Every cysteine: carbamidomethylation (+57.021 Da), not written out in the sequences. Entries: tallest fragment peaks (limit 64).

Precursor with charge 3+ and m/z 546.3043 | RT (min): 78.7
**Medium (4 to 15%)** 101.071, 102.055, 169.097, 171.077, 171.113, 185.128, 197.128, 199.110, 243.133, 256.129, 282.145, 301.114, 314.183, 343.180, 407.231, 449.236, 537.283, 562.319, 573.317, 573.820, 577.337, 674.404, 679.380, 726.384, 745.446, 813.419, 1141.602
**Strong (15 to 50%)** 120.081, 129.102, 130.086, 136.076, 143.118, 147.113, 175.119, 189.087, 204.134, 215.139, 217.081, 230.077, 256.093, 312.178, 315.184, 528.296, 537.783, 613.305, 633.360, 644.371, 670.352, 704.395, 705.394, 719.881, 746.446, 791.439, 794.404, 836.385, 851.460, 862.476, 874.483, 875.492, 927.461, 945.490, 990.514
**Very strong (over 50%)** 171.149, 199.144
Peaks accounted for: 199.144 is b2+, 171.149 is a2+, 312.178 is y2+, 670.352 is y12++, 613.305 is y5+, 175.119 is y1+, 927.461 is y8+, 719.881 is y13++, 813.419 is y7+, 726.384 is y6+, 1141.602 is y10+
Suggested sequence: VVVPTTLNSISVDHR
Estimated confidence: 99%
Mods: none; Formula: C71H121N21O23; Precursor error: -2.0 ppm; Share of listed intensity explained: 30%; Bond coverage: 9 of 14

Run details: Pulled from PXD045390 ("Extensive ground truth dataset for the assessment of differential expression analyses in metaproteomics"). The enzyme used for digestion was trypsin. Instrument = Orbitrap Exploris 480; fragmentation = HCD.